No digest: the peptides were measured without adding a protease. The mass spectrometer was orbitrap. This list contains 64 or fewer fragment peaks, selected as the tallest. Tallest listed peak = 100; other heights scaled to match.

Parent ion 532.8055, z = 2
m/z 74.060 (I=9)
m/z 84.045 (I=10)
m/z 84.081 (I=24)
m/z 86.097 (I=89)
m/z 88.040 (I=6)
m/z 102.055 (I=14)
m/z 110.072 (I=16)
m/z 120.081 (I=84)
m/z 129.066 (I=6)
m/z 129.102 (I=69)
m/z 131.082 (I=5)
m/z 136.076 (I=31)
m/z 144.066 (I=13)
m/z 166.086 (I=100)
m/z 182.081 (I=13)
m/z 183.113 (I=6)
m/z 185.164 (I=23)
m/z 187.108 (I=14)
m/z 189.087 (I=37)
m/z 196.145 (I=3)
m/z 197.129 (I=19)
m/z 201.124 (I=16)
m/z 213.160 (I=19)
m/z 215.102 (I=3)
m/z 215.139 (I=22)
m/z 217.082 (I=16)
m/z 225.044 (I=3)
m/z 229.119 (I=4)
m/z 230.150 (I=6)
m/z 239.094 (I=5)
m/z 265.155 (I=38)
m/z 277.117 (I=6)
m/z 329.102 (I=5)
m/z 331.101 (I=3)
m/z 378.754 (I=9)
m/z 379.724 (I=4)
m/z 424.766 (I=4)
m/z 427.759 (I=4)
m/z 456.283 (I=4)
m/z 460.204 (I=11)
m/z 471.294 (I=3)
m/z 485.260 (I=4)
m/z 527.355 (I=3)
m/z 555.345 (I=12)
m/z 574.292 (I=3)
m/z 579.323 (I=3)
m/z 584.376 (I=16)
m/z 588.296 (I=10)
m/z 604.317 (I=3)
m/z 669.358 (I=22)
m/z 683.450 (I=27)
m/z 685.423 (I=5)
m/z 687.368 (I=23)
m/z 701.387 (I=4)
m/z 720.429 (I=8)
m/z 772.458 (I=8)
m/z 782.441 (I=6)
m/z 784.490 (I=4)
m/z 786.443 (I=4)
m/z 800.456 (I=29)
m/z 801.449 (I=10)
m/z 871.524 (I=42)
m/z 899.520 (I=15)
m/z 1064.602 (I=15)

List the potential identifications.
DTKDKVLVF
Chance of being right: 0.99
Lower-ranked matches: none

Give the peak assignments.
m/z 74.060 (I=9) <imm T>
m/z 84.045 (I=10) <?>
m/z 84.081 (I=24) <imm K-NH3>
m/z 86.097 (I=89) <imm L/I>
m/z 88.040 (I=6) <a1+>
m/z 102.055 (I=14) <?>
m/z 110.072 (I=16) <?>
m/z 120.081 (I=84) <imm F>
m/z 129.066 (I=6) <?>
m/z 129.102 (I=69) <?>
m/z 131.082 (I=5) <?>
m/z 136.076 (I=31) <?>
m/z 144.066 (I=13) <?>
m/z 166.086 (I=100) <y1+>
m/z 182.081 (I=13) <?>
m/z 183.113 (I=6) <?>
m/z 185.164 (I=23) <internal VL-CO>
m/z 187.108 (I=14) <?>
m/z 189.087 (I=37) <a2+>
m/z 196.145 (I=3) <?>
m/z 197.129 (I=19) <?>
m/z 201.124 (I=16) <?>
m/z 213.160 (I=19) <internal VL>
m/z 215.102 (I=3) <?>
m/z 215.139 (I=22) <?>
m/z 217.082 (I=16) <b2+>
m/z 225.044 (I=3) <?>
m/z 229.119 (I=4) <?>
m/z 230.150 (I=6) <internal TK>
m/z 239.094 (I=5) <?>
m/z 265.155 (I=38) <y2+>
m/z 277.117 (I=6) <?>
m/z 329.102 (I=5) <?>
m/z 331.101 (I=3) <?>
m/z 378.754 (I=9) <?>
m/z 379.724 (I=4) <?>
m/z 424.766 (I=4) <y7++>
m/z 427.759 (I=4) <?>
m/z 456.283 (I=4) <internal DKVL>
m/z 460.204 (I=11) <b4+>
m/z 471.294 (I=3) <internal KDKV>
m/z 485.260 (I=4) <?>
m/z 527.355 (I=3) <?>
m/z 555.345 (I=12) <?>
m/z 574.292 (I=3) <?>
m/z 579.323 (I=3) <?>
m/z 584.376 (I=16) <?>
m/z 588.296 (I=10) <b5+>
m/z 604.317 (I=3) <?>
m/z 669.358 (I=22) <b6-H2O+>
m/z 683.450 (I=27) <?>
m/z 685.423 (I=5) <?>
m/z 687.368 (I=23) <b6+>
m/z 701.387 (I=4) <?>
m/z 720.429 (I=8) <y6+>
m/z 772.458 (I=8) <a7+>
m/z 782.441 (I=6) <b7-H2O+>
m/z 784.490 (I=4) <?>
m/z 786.443 (I=4) <?>
m/z 800.456 (I=29) <b7+>
m/z 801.449 (I=10) <?>
m/z 871.524 (I=42) <a8+>
m/z 899.520 (I=15) <b8+>
m/z 1064.602 (I=15) <precursor+>

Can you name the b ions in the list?
b2, b4, b5, b6, b7 and b8.

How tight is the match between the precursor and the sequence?
Compared with the calculated m/z (532.8030), the error amounts to +4.8 ppm.

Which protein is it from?
Cytoplasmic dynein 2 heavy chain 1 (DYNC2H1, Q8NCM8), residues 70 to 78.